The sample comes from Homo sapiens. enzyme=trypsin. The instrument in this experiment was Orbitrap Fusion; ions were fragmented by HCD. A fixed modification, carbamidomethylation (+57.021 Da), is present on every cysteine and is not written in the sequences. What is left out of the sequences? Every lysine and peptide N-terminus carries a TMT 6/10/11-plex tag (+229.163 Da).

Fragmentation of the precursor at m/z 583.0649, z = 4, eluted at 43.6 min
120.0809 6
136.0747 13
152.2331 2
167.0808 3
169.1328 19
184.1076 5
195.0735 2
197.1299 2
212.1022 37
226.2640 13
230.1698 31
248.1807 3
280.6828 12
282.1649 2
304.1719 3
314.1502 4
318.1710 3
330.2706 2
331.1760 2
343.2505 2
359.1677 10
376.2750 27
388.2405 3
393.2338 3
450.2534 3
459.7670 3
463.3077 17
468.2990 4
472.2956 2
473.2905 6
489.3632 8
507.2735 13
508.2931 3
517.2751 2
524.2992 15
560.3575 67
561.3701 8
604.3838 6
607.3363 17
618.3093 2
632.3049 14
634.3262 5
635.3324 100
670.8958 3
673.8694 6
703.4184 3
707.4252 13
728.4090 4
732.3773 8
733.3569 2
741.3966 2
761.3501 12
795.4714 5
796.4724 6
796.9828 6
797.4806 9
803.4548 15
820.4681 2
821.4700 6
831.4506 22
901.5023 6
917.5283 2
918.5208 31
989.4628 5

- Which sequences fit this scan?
  GTEDELDKYSEDLK
Assignment confidence: very high

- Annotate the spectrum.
  - 376.28: y1
- 489.36: y2
- 604.38: y3
- 820.47: y5
- 670.90: y7++
- 728.41: y8++
- 388.24: b2
- 517.28: b3
- 632.30: b4
- 761.35: b5
- 989.46: b7
- 673.87: b8++
- 733.36: a5
- 136.07: imm Y
- 230.17: cleaved tag